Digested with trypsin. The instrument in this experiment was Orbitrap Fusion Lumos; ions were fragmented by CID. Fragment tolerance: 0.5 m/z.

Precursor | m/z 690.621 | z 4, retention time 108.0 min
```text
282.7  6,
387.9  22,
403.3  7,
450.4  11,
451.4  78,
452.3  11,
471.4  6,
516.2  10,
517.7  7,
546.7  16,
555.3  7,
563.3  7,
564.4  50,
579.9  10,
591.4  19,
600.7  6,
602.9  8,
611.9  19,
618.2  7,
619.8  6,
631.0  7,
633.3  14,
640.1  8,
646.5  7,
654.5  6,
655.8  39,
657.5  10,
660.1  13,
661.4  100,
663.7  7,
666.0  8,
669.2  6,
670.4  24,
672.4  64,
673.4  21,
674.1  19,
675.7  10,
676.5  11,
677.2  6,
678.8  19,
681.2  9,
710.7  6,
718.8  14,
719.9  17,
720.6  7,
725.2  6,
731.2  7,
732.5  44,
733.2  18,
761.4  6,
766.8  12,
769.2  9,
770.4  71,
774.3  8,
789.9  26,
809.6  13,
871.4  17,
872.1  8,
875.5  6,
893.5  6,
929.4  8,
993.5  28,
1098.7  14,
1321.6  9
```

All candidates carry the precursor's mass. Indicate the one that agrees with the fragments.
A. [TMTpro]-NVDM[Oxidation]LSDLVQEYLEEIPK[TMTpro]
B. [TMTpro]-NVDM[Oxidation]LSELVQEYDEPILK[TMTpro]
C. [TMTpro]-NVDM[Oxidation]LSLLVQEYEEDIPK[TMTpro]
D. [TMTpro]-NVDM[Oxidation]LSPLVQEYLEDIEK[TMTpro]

Selected: B, [TMTpro]-NVDM[Oxidation]LSELVQEYDEPILK[TMTpro]. Matched b and y ions per candidate: 4 for A, 13 for B, 6 for C and 4 for D.

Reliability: confident
Annotation:
* 282.7 = y(2)(2+)
* 387.9 = y(4)(2+)
* 451.4 = y(1)
* 452.3 = y(1) isotope
* 564.4 = y(2)
* 591.4 = y(7)(2+)
* 611.9 = b(8)(2+)
* 633.3 = b(3)
* 655.8 = y(8)(2+)
* 661.4 = b(9)(2+)
* 719.9 = y(9)(2+)
* 774.3 = y(4)
* 789.9 = b(11)(2+)
* 871.4 = b(12)(2+)
* 875.5 = b(5)-H2O
* 893.5 = b(5)
* 993.5 = b(14)(2+)
* 1098.7 = b(16)(2+)
* 1321.6 = b(9)